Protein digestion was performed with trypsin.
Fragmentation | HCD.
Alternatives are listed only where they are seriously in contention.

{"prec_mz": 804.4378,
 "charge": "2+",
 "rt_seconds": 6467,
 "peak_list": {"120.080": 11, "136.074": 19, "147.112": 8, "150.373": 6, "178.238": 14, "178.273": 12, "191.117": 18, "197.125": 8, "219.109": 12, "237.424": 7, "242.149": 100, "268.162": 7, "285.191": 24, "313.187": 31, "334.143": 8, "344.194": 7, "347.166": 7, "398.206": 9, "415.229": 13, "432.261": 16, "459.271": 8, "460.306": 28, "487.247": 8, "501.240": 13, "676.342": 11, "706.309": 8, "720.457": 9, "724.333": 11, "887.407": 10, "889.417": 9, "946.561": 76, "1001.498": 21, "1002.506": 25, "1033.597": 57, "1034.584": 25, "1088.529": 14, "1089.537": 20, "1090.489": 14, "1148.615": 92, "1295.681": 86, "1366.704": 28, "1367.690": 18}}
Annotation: 147.112: y1 +K, 460.306: y4 +SLL, 720.457: y6 +FL, 946.561: y8 +PE, 1033.597: y9 +S, 1148.615: y10 +D, 1295.681: y11 +F, 1366.704: y12 +A, 242.149: b3 +AGL, 313.187: b4 +A, 285.191: a4, 191.117: internal AF-CO, 219.109: internal AF, 120.080: Imm-F
Candidates, best first:
- AGLAFDSPEFLSLLK (prob. 99%)
Precursor error: +0.2 ppm; Matched intensity: 62%; Bond coverage: 8 of 14; Measured neutral mass: 1606.861 Da